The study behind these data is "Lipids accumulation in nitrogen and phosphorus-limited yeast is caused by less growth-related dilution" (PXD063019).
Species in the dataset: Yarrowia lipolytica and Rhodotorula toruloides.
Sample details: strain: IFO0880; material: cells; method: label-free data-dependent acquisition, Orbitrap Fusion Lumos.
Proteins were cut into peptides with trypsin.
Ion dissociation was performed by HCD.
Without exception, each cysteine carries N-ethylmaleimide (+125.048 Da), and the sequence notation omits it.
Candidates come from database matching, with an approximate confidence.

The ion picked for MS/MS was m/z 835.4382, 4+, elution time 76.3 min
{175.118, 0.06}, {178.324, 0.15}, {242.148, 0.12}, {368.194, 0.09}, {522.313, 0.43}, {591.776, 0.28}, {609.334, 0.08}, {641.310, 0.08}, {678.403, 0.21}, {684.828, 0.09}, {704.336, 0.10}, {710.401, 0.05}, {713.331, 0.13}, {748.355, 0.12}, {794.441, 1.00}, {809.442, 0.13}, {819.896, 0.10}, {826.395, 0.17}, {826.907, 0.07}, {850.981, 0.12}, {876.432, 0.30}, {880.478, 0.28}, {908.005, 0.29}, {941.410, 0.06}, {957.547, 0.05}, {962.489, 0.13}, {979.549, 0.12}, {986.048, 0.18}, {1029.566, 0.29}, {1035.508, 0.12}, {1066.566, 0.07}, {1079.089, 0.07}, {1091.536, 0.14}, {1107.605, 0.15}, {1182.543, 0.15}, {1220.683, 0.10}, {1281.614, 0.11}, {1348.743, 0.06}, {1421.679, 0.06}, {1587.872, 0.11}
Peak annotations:
- y1, 175.12
- b2, 242.15
- PAAQ internal, 368.19
- y4, 522.31
- b10^2+, 591.78
- PAAQLQ internal, 609.33
- b11^2+, 641.31
- y6, 678.40
- b12^2+, 684.83
- b13-H2O^2+, 704.34
- y13^2+, 710.40
- b13^2+, 713.33
- y15^2+, 794.44
- y7, 809.44
- b15^2+, 819.90
- y16^2+, 850.98
- b16^2+, 876.43
- y8, 880.48
- y17^2+, 908.01
- y18^2+, 957.55
- y9, 979.55
- y19^2+, 986.05
- y20^2+, 1029.57
- b9, 1035.51
- y21^2+, 1079.09
- y10, 1107.61
- b10, 1182.54
- y11, 1220.68
- b11, 1281.61
- y12, 1348.74
- y15, 1587.87
Peptide matches: {"LQVEHPTTEM[Oxidation]VSGVNLPAAQLQVAMGVPLHR": "99%"}
Calculated monoisotopic mass: 3337.7275 Da; Mass error: -1.1 ppm; Cleavages seen: 19 of 30; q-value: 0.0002; Measured neutral mass: 3337.724 Da; Stretches of unproven order: L1-Q2, V3-E9, P17-A18, G26-V27, P28-H30